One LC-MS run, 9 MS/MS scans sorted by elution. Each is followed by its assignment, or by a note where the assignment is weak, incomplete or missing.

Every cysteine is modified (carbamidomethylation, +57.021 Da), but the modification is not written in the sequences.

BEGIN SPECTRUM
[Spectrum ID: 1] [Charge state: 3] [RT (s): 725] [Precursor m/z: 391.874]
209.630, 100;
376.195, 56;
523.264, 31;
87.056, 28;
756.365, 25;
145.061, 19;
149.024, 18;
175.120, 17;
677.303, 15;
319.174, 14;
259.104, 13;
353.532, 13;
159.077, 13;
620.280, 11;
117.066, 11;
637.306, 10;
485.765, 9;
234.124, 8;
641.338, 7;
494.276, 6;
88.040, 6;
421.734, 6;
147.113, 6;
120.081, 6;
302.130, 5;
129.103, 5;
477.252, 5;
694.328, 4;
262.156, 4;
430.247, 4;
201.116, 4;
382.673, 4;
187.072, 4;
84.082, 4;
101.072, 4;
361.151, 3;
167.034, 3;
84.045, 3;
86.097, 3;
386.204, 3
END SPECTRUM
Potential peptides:
1. DAQGRLDSRR | 0.80
Fragment annotation: 84.05 = Imm-Q-NH3, 86.10 = Imm-L/I, 88.04 = a1, 101.07 = Imm-Q, 159.08 = a2, 175.12 = y1, 187.07 = b2, 201.12 = y3-NH3^2+, 209.63 = y3^2+, 353.53 = y9^3+, 421.73 = y7-NH3^2+, 430.25 = y7^2+, 485.77 = y8-NH3^2+, 494.28 = y8^2+, 641.34 = b6, 756.37 = b7
Likely interfering peptide: SGNFGGSR (2+, m/z 391.18): 145.06 = b2, 259.10 = b3, 319.17 = y3, 376.20 = y4, 523.26 = y5, 637.31 = y6, 694.33 = y7

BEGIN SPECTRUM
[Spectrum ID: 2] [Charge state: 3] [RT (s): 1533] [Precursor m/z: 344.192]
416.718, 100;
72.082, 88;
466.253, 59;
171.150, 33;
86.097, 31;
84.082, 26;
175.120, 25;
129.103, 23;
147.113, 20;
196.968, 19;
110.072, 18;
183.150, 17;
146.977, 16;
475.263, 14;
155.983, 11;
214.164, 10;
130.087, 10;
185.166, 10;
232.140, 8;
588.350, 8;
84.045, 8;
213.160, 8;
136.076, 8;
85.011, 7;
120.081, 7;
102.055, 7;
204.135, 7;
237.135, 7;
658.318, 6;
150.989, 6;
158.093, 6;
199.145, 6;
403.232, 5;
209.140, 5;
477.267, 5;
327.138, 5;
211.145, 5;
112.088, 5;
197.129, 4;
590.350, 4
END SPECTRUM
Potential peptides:
1. VVSARDVER | 0.65
Fragment annotation: 72.08 = Imm-V, 84.05 = Imm-E-H2O, 102.06 = Imm-E, 112.09 = Imm-R-NH3, 158.09 = y1-NH3, 171.15 = a2, 175.12 = y1, 199.15 = b2, 403.23 = y3, 416.72 = y7^2+, 466.25 = y8^2+

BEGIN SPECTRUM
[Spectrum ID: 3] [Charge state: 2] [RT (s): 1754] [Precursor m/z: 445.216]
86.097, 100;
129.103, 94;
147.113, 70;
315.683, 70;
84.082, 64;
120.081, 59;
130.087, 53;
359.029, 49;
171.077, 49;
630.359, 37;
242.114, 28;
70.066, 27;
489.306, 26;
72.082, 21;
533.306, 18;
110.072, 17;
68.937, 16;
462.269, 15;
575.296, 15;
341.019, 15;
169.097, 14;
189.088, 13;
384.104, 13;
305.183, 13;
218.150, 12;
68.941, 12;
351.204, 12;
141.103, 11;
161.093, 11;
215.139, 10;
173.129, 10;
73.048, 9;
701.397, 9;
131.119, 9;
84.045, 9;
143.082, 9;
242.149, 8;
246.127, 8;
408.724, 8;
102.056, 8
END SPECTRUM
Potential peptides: no reliable match

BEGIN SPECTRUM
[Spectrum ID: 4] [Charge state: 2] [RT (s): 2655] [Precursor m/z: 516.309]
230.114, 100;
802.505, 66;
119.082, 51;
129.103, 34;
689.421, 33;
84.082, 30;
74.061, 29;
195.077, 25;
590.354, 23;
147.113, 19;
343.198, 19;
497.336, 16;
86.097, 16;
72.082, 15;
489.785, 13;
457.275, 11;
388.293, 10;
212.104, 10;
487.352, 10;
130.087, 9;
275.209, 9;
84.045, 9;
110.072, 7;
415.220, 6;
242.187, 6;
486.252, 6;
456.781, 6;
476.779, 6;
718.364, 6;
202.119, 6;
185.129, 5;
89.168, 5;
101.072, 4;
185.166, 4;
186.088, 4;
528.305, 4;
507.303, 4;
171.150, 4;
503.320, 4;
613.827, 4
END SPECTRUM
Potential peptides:
1. TQAETIKLK | 0.30
Fragment annotation: 74.06 = a1, 84.05 = Imm-E-H2O, 84.08 = Imm-K-NH3, 86.10 = Imm-L/I, 101.07 = Imm-Q, 129.10 = y1-H2O, 130.09 = y1-NH3, 147.11 = y1, 202.12 = a2, 212.10 = b2-H2O, 230.11 = b2, 242.19 = y2-H2O, 388.29 = y3, 415.22 = AETI internal, 456.78 = y8-H2O^2+, 457.28 = y8-NH3^2+, 507.30 = precursor-H2O^2+, 802.51 = y7

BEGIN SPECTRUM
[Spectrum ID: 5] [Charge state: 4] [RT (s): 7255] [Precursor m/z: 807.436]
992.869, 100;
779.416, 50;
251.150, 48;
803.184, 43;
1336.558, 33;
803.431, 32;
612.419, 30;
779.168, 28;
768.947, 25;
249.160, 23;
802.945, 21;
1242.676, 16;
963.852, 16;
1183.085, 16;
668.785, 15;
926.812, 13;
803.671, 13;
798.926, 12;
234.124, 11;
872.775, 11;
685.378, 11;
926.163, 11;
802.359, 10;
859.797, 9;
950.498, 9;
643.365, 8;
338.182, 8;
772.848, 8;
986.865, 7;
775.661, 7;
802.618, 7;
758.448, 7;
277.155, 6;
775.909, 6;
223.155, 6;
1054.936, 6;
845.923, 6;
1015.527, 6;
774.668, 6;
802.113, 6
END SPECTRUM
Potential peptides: unidentified

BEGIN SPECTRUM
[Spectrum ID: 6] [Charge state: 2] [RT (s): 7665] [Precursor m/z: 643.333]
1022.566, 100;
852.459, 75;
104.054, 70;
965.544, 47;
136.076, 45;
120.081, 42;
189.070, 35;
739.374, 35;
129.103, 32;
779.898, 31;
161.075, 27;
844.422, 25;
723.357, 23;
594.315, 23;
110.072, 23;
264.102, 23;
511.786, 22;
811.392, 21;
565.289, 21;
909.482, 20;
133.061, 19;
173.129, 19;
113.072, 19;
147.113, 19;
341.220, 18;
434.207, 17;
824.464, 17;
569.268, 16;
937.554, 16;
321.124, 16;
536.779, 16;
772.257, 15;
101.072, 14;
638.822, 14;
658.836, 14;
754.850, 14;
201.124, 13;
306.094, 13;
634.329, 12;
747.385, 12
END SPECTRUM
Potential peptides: no reliable match

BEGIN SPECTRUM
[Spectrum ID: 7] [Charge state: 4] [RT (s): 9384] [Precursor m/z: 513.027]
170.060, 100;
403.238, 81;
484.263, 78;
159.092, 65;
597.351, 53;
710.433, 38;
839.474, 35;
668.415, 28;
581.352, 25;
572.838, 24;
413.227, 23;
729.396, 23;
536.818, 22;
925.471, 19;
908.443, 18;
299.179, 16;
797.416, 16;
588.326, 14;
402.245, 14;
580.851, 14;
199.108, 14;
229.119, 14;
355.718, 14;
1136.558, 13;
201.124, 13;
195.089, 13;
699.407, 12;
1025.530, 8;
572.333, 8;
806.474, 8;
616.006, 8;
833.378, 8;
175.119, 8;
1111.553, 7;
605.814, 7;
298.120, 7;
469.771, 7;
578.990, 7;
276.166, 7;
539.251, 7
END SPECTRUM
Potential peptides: unassigned

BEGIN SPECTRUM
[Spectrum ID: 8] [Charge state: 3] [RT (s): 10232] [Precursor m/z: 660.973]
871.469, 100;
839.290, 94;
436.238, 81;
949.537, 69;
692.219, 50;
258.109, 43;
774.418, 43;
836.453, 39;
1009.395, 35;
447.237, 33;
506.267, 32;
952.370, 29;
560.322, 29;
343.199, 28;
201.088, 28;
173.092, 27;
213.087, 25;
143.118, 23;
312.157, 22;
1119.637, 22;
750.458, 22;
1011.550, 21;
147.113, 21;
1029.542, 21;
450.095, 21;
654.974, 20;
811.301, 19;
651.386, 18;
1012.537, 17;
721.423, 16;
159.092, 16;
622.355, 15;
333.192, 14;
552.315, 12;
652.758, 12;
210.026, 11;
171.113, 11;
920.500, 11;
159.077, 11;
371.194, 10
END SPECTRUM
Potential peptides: no reliable match

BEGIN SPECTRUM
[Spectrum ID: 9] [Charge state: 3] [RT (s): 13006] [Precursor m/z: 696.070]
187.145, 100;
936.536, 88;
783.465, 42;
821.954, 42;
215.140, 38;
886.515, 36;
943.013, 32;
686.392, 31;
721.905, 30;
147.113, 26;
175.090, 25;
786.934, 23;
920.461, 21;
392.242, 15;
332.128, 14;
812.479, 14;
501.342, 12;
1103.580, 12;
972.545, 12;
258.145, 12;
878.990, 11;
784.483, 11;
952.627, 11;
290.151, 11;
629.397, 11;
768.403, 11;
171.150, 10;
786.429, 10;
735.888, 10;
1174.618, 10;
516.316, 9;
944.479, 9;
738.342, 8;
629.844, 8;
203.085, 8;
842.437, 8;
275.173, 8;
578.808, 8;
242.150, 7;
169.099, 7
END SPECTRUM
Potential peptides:
1. TLTFALRTDDPLLQLLQK | 0.90
Fragment annotation: 147.11 = y1, 187.15 = a2, 215.14 = b2, 242.15 = LQ internal, 258.15 = y2-NH3, 275.17 = y2, 501.34 = y4, 629.40 = y5, 812.48 = y14^2+, 886.52 = b8-H2O, 936.54 = y16^2+, 952.63 = y8

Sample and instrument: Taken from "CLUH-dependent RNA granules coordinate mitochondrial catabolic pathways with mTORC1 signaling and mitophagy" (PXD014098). The material is from Mus musculus. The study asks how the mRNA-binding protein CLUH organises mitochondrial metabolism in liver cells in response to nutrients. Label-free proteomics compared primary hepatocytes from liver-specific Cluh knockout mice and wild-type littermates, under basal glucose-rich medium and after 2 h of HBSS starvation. Recorded for this sample: material: primary hepatocytes; genotype: liver-specific Cluh knockout. Enzymatic digestion was performed using trypsin. Setup: Q Exactive, HCD.